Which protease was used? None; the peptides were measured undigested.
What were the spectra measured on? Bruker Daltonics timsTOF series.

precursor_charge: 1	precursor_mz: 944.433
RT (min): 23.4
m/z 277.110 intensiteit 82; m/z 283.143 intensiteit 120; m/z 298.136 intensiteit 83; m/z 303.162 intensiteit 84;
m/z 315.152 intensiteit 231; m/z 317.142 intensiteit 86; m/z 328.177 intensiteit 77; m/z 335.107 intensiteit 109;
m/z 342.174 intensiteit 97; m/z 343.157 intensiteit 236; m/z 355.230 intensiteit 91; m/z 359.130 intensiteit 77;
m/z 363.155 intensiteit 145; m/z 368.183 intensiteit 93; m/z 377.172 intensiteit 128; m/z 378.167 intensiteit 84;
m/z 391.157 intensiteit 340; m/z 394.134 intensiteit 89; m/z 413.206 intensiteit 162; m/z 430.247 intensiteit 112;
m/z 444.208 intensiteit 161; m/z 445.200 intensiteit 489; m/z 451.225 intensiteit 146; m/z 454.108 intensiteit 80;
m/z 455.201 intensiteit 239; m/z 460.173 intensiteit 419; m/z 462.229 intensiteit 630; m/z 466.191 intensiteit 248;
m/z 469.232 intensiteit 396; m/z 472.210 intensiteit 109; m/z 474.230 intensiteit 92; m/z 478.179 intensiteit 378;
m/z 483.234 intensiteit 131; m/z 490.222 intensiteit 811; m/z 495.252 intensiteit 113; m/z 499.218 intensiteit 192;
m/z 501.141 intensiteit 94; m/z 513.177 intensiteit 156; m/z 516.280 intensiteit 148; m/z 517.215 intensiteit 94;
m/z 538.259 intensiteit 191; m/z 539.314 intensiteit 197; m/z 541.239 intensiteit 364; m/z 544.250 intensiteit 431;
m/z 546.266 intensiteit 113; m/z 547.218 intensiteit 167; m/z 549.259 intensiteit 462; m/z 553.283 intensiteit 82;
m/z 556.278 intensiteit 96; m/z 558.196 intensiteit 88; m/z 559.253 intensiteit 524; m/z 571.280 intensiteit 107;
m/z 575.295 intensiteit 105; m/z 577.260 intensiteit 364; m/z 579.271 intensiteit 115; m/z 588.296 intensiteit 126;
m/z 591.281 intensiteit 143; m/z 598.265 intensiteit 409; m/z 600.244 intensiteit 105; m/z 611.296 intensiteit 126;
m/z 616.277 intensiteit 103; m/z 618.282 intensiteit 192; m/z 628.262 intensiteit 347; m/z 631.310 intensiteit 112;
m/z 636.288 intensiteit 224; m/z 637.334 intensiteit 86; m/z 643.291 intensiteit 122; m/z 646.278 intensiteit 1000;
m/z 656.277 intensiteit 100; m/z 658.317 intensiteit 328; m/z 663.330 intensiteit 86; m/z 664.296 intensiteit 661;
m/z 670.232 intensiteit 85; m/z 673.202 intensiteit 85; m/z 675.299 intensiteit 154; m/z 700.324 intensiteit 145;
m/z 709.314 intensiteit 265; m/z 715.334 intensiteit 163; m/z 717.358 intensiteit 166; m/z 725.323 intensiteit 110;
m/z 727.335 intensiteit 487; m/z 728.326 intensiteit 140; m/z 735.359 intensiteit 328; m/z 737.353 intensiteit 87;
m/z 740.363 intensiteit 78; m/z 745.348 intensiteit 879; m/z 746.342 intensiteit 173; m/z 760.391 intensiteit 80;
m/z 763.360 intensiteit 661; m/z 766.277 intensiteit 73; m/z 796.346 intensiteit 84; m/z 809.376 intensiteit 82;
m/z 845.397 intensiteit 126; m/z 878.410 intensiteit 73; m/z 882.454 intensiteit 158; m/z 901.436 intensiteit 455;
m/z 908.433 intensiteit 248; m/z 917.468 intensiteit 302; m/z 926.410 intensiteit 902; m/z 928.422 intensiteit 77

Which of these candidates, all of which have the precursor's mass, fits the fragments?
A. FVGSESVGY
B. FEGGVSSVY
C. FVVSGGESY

Option B. Matching the b and y ions to the spectrum gives 1 for A, 9 for B and 1 for C.

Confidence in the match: 0.99
Peak labels:
| m/z | ion |
|---|---|
| 277.110 | b2 |
| 343.157 | int(EGGV) |
| 368.183 | y3 |
| 391.157 | b4 |
| 455.201 | y4 |
| 462.229 | a5 |
| 472.210 | b5-H2O |
| 490.222 | b5 |
| 549.259 | a6 |
| 559.253 | b6-H2O |
| 577.260 | b6 |
| 611.296 | y6 |
| 636.288 | a7 |
| 646.278 | b7-H2O |
| 664.296 | b7 |
| 735.359 | a8 |
| 745.348 | b8-H2O |
| 746.342 | b8-H2O M+1 |
| 763.360 | b8 |
| 926.410 | precursor-H2O |